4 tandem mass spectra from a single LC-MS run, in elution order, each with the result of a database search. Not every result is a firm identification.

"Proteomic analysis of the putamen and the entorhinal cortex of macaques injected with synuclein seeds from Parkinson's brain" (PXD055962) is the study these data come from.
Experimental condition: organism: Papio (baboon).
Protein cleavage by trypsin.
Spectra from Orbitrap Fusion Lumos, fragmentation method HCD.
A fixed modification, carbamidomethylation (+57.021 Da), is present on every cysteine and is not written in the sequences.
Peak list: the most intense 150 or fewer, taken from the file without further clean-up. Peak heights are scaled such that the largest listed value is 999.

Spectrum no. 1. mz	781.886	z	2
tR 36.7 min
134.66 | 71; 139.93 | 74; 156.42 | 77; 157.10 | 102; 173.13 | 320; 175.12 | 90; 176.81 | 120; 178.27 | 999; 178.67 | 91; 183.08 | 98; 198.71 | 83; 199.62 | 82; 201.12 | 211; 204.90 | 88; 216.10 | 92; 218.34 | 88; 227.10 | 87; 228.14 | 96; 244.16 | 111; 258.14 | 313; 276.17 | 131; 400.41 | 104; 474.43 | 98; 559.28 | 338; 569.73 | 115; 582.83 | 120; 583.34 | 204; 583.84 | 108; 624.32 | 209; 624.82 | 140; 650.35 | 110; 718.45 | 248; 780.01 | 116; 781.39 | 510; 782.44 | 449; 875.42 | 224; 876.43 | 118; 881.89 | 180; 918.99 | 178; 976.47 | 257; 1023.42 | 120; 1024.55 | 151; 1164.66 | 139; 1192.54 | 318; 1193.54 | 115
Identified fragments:
* 173.13 = a2
* 175.12 = y1
* 201.12 = b2
* 258.14 = b3
* 559.28 = y5
* 875.42 = y8
* 876.43 = y8 M+1
* 976.47 = y9
* 1192.54 = y11
* 1193.54 = y11 M+1
Proposed sequence: SIGLDTTTSQPAESR
Estimated confidence: 0.99
Also possible: none

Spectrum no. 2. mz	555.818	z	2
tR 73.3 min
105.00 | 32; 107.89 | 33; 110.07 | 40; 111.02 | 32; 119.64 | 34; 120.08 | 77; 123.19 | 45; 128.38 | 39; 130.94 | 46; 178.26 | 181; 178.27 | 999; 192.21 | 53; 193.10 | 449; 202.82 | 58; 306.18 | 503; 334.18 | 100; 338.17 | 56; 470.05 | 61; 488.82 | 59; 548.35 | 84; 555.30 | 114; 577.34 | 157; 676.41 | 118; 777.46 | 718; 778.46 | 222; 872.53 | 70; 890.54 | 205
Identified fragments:
* 120.08 = imm(F)
* 306.18 = a3
* 334.18 = b3
* 777.46 = y7
* 778.46 = y7 M+1
Proposed sequence: VFSAVLTAFR
Estimated confidence: 0.60
Also possible: none

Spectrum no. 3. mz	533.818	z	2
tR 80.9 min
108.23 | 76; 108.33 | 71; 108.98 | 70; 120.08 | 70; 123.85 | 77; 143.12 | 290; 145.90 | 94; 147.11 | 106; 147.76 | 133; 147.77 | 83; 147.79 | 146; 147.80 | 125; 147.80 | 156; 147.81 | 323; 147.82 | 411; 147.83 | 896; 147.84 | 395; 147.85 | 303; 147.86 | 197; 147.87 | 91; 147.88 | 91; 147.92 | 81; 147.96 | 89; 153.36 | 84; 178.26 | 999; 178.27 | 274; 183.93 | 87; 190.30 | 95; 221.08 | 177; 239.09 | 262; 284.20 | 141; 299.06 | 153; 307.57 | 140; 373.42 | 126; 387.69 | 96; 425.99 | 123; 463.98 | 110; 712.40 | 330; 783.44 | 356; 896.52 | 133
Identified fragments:
* 120.08 = imm(F)
* 143.12 = a2
* 147.11 = y1
* 284.20 = b3
* 712.40 = y6
* 783.44 = y7
* 896.52 = y8
Proposed sequence: GLLASLFAFK
Estimated confidence: 0.90
Also possible: none

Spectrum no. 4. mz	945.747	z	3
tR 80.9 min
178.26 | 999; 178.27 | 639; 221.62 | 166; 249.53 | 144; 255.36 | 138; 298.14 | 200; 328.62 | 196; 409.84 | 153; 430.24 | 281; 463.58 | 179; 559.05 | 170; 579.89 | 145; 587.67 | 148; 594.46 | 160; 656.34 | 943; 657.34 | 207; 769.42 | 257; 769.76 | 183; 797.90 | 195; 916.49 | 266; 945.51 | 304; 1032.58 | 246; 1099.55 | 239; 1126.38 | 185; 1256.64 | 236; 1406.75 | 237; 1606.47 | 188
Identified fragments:
* 430.24 = y4
* 656.34 = y6
* 657.34 = y6 M+1
* 769.42 = y7
* 916.49 = y8
Proposed sequence: TDFEVDSDDLSGEYSCVFLPEPTGR
Estimated confidence: 0.60
Also possible: none